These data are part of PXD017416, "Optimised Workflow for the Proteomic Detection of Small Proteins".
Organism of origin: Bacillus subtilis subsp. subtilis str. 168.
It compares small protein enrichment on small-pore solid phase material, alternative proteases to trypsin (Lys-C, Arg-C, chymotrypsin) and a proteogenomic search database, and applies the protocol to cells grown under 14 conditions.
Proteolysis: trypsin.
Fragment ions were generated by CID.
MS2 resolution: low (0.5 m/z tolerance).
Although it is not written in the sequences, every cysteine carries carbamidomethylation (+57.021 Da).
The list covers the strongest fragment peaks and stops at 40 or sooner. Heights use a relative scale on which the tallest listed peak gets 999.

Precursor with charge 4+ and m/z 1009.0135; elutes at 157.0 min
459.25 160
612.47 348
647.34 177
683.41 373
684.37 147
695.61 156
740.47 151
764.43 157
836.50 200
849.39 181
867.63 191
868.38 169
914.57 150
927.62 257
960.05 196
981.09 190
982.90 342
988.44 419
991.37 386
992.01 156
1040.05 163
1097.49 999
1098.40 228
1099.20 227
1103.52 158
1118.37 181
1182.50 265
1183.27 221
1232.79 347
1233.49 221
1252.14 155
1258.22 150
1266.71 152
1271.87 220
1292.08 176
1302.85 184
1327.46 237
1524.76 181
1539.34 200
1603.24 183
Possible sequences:
#1 [Carbamyl]-IAAEAIAGEPAEIDYLGIPAVVFSEPELASVGYTEAQAK	40%
Marked peaks:
m/z 612.47: b6
m/z 647.34: y6
m/z 683.41: b7
m/z 684.37: b7 isotope
m/z 740.47: b8
m/z 867.63: y8
m/z 1097.49: y21^2
m/z 1182.50: y23^2